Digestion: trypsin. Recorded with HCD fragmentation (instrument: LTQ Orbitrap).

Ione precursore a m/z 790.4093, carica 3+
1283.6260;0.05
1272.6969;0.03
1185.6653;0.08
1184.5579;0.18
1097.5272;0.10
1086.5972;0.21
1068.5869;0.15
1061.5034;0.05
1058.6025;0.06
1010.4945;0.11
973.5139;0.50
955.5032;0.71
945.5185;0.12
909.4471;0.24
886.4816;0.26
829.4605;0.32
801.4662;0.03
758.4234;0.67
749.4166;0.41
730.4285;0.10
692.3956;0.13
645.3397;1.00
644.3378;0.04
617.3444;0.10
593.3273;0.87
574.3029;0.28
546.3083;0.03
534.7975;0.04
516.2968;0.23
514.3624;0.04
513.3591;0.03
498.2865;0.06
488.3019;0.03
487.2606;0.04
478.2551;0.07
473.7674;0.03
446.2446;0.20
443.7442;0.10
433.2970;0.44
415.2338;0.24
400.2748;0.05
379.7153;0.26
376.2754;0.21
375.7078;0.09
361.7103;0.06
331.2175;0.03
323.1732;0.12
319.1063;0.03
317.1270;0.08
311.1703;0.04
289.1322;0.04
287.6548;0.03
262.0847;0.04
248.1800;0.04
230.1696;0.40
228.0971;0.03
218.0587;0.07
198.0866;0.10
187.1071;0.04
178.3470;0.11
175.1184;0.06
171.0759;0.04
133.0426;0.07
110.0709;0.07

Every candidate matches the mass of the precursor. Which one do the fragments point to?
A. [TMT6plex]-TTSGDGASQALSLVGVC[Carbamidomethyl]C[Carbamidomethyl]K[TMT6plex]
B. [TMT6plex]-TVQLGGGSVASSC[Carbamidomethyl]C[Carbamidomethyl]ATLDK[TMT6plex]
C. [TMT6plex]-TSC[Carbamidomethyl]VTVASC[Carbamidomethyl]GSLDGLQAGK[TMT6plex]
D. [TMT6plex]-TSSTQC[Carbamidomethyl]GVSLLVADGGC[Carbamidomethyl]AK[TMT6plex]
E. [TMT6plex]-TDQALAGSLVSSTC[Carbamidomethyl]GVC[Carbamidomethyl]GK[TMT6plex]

Select E ([TMT6plex]-TDQALAGSLVSSTC[Carbamidomethyl]GVC[Carbamidomethyl]GK[TMT6plex]).

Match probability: 99%
Peak identities:
y1+	376.28
y2+	433.30
y3+	593.33
y4+	692.40
y5+	749.42
y6+	909.45
y7+	1010.49
y8+	1097.53
y9+	1184.56
y10+	1283.63
b1+	331.22
b2+	446.24
b3+	574.30
b4+	645.34
b5+	758.42
b6+	829.46
b7+	886.48
b8+	973.51
b9+	1086.60
b10+	1185.67
b11+	1272.70
b8-H2O+	955.50
b9-H2O+	1068.59
a3+	546.31
a4+	617.34
a5+	730.43
a6+	801.47
a8+	945.52
a9+	1058.60
internal VS	187.11
internal C[Carbamidomethyl]G	218.06
internal TC[Carbamidomethyl]	262.08
internal C[Carbamidomethyl]GV	317.13
internal TC[Carbamidomethyl]G	319.11
C(cam) immonium	133.04
whole tag	230.17